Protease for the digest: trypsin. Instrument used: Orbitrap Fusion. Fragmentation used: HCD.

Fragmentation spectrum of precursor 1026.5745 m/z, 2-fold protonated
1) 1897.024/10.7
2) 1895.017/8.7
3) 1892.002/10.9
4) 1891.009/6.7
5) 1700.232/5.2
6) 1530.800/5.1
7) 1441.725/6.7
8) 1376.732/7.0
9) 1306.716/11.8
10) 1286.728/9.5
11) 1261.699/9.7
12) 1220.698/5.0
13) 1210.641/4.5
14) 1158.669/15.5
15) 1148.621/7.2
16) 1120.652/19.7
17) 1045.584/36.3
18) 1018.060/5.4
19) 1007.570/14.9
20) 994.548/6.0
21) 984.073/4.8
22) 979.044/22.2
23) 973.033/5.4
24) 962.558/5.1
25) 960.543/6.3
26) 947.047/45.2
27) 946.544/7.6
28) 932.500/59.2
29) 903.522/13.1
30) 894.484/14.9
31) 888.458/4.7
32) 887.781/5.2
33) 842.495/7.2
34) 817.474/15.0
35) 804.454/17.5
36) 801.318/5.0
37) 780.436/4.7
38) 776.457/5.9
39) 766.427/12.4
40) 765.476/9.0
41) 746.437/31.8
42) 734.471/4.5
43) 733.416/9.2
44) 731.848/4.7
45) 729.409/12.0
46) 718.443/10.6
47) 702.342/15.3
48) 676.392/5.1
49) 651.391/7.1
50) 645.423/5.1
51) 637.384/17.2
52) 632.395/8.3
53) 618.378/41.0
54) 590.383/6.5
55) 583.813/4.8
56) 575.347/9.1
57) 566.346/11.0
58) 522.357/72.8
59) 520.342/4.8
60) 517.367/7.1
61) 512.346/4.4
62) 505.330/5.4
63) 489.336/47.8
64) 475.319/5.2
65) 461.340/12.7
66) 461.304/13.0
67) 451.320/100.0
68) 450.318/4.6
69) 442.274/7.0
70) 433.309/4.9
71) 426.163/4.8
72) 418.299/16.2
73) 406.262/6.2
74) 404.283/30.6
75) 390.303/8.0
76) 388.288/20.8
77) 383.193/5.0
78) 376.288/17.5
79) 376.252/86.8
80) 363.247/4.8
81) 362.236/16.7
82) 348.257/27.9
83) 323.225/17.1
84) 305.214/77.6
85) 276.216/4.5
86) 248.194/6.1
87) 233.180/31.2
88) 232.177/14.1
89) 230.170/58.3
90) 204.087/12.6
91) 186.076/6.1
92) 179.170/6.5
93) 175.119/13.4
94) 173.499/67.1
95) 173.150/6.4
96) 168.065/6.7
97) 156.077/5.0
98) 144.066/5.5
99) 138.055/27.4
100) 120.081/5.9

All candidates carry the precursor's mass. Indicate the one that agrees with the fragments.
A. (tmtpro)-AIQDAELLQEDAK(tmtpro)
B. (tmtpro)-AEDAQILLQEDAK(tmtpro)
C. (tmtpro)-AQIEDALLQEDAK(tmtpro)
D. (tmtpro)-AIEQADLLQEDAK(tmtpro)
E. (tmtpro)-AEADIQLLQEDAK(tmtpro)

It's D: (tmtpro)-AIEQADLLQEDAK(tmtpro).

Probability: 99%
Matched peaks: 451.320 y1 | 522.357 y2 | 637.384 y3 | 766.427 y4 | 894.484 y5 | 1007.570 y6 | 1120.652 y7 | 1306.716 y9 | 376.252 b1 | 489.336 b2 | 618.378 b3 | 746.437 b4 | 817.474 b5 | 932.500 b6 | 1045.584 b7 | 1158.669 b8 | 1286.728 b9 | 1530.800 b11 | 433.309 y1-H2O | 505.330 y2-NH3 | 729.409 b4-NH3 | 348.257 a1 | 461.340 a2 | 590.383 a3 | 718.443 a4 | 1018.060 parent-NH3²⁺ | 305.214 intact tag